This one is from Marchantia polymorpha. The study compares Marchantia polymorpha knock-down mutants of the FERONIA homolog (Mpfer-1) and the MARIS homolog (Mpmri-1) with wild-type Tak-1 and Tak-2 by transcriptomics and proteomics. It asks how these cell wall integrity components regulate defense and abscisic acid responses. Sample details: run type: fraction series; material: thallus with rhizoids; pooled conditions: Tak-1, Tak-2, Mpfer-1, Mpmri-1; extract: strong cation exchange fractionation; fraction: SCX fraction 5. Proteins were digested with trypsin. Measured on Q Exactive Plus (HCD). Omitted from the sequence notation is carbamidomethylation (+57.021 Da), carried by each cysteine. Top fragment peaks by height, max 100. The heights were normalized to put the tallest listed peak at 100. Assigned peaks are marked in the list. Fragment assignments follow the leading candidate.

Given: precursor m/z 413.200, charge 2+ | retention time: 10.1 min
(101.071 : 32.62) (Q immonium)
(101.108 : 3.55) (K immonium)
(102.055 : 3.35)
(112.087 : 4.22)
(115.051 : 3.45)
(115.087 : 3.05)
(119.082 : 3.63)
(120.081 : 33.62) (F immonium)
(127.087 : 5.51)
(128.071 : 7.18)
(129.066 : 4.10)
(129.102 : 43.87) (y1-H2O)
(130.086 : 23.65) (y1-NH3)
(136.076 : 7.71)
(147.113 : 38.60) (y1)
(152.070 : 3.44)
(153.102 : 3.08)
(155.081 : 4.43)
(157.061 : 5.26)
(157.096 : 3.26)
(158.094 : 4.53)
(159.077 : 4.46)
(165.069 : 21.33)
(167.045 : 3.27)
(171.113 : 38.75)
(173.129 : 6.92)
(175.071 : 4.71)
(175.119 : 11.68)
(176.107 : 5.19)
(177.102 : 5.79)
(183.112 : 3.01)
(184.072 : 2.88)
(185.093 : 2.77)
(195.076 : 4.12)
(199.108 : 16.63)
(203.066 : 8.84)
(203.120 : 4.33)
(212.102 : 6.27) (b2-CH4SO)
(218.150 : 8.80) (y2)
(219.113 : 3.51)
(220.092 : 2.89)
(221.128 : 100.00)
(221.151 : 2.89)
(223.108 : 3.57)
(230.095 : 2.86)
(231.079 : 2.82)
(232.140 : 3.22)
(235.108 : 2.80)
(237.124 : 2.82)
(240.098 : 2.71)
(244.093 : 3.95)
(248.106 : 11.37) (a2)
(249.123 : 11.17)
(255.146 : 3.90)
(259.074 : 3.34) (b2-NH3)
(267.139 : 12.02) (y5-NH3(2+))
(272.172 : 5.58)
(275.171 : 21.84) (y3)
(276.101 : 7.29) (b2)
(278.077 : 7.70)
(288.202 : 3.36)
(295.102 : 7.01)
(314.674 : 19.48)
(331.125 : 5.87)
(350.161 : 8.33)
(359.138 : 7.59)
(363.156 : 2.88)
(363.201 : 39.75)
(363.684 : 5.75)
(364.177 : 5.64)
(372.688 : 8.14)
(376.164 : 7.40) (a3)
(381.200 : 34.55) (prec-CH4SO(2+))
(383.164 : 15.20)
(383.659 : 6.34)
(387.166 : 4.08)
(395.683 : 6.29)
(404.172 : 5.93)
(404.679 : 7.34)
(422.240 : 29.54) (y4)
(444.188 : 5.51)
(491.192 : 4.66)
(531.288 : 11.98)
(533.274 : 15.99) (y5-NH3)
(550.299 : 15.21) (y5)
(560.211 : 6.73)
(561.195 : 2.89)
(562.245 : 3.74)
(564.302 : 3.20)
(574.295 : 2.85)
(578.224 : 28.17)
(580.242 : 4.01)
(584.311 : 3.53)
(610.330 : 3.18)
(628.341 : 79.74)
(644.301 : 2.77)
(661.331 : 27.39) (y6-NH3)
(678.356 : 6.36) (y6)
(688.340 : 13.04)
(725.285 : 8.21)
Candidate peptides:
1) M[+15.9949]QQFGAK (confidence 99%)
Mods: oxidation on M1; Formula: C35H56N10O11S; Calculated mass: 824.3851 Da; Matched intensity: 35%; Observed mass: 824.385 Da; Residues the ladder does not order: none